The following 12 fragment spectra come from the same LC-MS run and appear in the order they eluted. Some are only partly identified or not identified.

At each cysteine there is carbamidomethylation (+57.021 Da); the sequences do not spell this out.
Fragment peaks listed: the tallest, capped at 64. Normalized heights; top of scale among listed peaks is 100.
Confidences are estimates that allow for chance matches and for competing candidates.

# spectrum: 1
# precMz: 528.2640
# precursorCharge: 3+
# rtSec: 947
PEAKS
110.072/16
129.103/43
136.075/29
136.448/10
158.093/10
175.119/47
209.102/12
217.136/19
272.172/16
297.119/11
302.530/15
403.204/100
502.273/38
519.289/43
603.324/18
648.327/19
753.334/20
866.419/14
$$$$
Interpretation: MLAHNGEINTVGGNR, good, 90%
PTMs: none
Monoisotopic mass: 1581.7682 Da
Share of listed intensity explained: 61%
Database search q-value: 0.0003
Explained peaks:
- 110.072: immonium H
- 158.093: y1-NH3
- 175.119: y1
- 209.102: AH internal
- 217.136: a2
- 403.204: y4
- 502.273: y5
- 603.324: y6
- 753.334: b7
- 866.419: b8

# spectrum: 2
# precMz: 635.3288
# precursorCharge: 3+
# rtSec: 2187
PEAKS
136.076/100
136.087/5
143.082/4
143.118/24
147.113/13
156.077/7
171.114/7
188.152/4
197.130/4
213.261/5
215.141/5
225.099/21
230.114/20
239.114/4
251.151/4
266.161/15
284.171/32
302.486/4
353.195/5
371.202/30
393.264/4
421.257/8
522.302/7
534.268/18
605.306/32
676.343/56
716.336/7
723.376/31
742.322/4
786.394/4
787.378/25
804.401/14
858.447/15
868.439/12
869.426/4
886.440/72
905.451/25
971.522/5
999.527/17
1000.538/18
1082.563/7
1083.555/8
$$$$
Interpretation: GILHTSGGYLTQAAYSHK, firm, 99%
PTMs: none
Monoisotopic mass: 1902.9588 Da
Share of listed intensity explained: 92%
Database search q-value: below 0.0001
Explained peaks:
- 136.076: immonium Y
- 143.082: AA internal
- 143.118: a2
- 147.113: y1
- 171.114: b2
- 197.130: LT-H2O internal
- 215.141: LT internal
- 225.099: SH internal
- 230.114: TQ internal
- 239.114: HT internal
- 251.151: LH internal
- 266.161: y2-H2O
- 284.171: y2
- 353.195: y3-H2O
- 371.202: y3
- 393.264: a4
- 421.257: b4
- 522.302: b5
- 534.268: y4
- 605.306: y5
- 676.343: y6
- 723.376: b8
- 786.394: y7-H2O
- 787.378: y7-NH3
- 804.401: y7
- 858.447: a9
- 868.439: b9-H2O
- 886.440: b9
- 905.451: y8
- 999.527: b10
- 1000.538: b10 13C
- 1082.563: b11-H2O

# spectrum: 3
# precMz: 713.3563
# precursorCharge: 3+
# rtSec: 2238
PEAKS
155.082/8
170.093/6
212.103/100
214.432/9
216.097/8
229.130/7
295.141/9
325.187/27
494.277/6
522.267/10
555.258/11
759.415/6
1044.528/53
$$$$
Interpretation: GGTPNIPGM(ox)GPVPGMGRPGASSK, tentative, 60%
Explained peaks:
- 216.097: b3
- 295.141: b4-H2O
- 325.187: PNI internal
- 522.267: b6-H2O
- 555.258: PGM(ox)GPV internal
- 759.415: y8
- 1044.528: y11

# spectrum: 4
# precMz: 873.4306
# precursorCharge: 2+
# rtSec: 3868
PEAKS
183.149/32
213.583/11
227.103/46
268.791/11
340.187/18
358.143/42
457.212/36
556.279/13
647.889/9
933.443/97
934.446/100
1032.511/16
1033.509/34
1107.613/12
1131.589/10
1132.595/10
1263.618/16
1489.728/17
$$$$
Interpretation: ASVPEMVVPYGDTAPGR, tentative, 60%
Explained peaks:
- 358.143: PEM internal
- 457.212: VPEM internal
- 556.279: PEMVV internal
- 933.443: y9
- 934.446: y9 13C
- 1032.511: y10
- 1131.589: y11
- 1132.595: y11 13C

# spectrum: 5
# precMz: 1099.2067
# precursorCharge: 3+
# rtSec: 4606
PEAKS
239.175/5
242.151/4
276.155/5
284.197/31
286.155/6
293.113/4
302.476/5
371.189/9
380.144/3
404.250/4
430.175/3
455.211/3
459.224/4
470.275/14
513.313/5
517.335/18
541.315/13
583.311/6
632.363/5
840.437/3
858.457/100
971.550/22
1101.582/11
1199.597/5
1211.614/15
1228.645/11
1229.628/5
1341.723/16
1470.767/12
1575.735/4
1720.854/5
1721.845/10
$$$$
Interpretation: ALVWAGDSKGDVTM(ox)GASYEIQEIPEDLKEK, good, 90%
PTMs: oxidation on M14
Monoisotopic mass: 3294.5966 Da
Share of listed intensity explained: 85%
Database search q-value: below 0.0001
Explained peaks:
- 242.151: IQ internal
- 276.155: y2
- 284.197: b3
- 286.155: VW internal
- 293.113: YE internal
- 380.144: SYE internal
- 404.250: y3
- 430.175: WAGD internal
- 455.211: IPED internal
- 470.275: b4
- 517.335: y4
- 541.315: b5
- 583.311: PEDLK internal
- 632.363: y5
- 840.437: y7-H2O
- 858.457: y7
- 971.550: y8
- 1199.597: b12
- 1211.614: y10-NH3
- 1228.645: y10
- 1341.723: y11
- 1470.767: y12
- 1575.735: b16
- 1720.854: y14

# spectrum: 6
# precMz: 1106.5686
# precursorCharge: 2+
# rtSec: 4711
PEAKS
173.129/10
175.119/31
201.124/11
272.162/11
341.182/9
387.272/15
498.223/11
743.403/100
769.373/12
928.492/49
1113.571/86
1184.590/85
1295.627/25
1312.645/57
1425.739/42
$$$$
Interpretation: SIASAEDLLQAGQGQPSGDVLR, good, 90%
PTMs: none
Monoisotopic mass: 2211.1131 Da
Share of listed intensity explained: 98%
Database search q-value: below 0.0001
Explained peaks:
- 173.129: a2
- 175.119: y1
- 201.124: b2
- 272.162: b3
- 341.182: b4-H2O
- 387.272: y3
- 743.403: y7
- 769.373: b8-H2O
- 928.492: y9
- 1113.571: y11
- 1184.590: y12
- 1295.627: y13-NH3
- 1312.645: y13
- 1425.739: y14

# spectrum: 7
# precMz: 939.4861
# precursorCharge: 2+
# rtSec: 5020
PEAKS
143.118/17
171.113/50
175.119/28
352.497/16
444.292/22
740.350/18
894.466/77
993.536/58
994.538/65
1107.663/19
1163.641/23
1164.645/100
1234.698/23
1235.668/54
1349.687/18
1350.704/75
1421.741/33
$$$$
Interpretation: VAASEADAGLVYATDVIGR, good, 90%
PTMs: none
Monoisotopic mass: 1876.9531 Da
Share of listed intensity explained: 49%
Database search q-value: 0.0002
Explained peaks:
- 143.118: a2
- 171.113: b2
- 175.119: y1
- 444.292: y4
- 894.466: y8
- 993.536: y9
- 994.538: y9 13C
- 1163.641: y11

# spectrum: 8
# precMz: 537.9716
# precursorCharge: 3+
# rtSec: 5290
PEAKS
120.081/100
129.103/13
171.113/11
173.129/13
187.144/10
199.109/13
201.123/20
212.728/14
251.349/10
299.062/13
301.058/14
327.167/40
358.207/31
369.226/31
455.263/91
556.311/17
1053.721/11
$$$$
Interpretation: SGVTVALSDILTPPNK, tentative, 60%
Explained peaks:
- 129.103: y1-H2O
- 327.167: b4-H2O
- 358.207: y3
- 455.263: y4
- 556.311: y5

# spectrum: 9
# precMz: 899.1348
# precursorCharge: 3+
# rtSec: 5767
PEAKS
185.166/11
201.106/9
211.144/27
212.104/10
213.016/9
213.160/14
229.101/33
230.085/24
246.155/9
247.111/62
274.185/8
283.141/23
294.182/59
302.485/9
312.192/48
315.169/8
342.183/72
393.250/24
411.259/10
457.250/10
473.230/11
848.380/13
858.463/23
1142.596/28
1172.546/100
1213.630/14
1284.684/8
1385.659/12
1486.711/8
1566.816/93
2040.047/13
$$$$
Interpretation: VM(ox)PLTVPMLMPNAAAGNLSLQFHAR, good, 90%
PTMs: oxidation on M2
Monoisotopic mass: 2694.3808 Da
Share of listed intensity explained: 65%
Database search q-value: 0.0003
Explained peaks:
- 229.101: b2-H2O
- 246.155: y2
- 247.111: b2
- 283.141: PNA internal
- 294.182: PLT-H2O internal
- 312.192: PLT internal
- 315.169: NLS internal
- 342.183: PML internal
- 393.250: b4-CH4SO
- 411.259: PLTV internal
- 457.250: b4
- 858.463: y7
- 1142.596: y10
- 1213.630: y11
- 1284.684: y12
- 1566.816: y15

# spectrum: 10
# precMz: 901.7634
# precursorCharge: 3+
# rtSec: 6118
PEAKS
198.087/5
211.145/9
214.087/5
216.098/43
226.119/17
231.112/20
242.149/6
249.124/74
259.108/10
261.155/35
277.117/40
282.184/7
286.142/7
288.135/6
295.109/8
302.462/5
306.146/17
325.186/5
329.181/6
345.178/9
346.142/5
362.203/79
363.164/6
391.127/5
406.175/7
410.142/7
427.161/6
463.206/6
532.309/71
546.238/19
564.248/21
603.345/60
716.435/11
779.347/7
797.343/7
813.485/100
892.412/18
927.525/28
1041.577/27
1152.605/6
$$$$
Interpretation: EFFGTSQLSQFM(ox)DQNNPLAGLTNK, good, 90%
PTMs: oxidation on M12
Monoisotopic mass: 2702.2646 Da
Share of listed intensity explained: 87%
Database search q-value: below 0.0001
Explained peaks:
- 198.087: SQ-H2O internal
- 211.145: PL internal
- 216.098: SQ internal
- 242.149: QL internal
- 249.124: a2
- 259.108: b2-H2O
- 261.155: y2
- 277.117: b2
- 282.184: PLA internal
- 288.135: FGT-H2O internal
- 295.109: FM(ox) internal
- 306.146: FGT internal
- 325.186: NPL internal
- 329.181: SQL internal
- 345.178: y3-NH3
- 362.203: y3
- 363.164: SQF internal
- 391.127: M(ox)DQ internal
- 406.175: b3-H2O
- 532.309: y5
- 564.248: b5-H2O
- 603.345: y6
- 716.435: y7
- 797.343: b7
- 813.485: y8
- 892.412: b8-H2O
- 927.525: y9
- 1041.577: y10
- 1152.605: y11-NH3

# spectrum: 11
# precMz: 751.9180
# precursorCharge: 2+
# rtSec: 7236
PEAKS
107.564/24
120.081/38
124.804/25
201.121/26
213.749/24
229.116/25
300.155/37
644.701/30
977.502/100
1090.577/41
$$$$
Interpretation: EVALIESAMSALLR, good, 90%
PTMs: none
Monoisotopic mass: 1501.8174 Da
Share of listed intensity explained: 62%
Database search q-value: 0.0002
Explained peaks:
- 201.121: a2
- 229.116: b2
- 300.155: b3
- 977.502: y9
- 1090.577: y10

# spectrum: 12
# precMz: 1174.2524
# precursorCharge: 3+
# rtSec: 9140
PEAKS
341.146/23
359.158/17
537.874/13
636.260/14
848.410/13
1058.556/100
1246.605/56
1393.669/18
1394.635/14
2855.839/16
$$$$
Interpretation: DGSVVAAGPIVDTLTAETLTDTFGMPIVLSSDDGR, tentative, 60%
Explained peaks:
- 341.146: b4-H2O
- 359.158: b4
- 636.260: y6
- 848.410: y8
- 1058.556: y10
- 1246.605: y12
- 1393.669: y13

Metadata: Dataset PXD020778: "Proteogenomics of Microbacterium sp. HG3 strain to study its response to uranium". organism=Microbacterium sp. Sample details: strain: HG3. Protease for the digest: trypsin. Instrument | Q Exactive HF.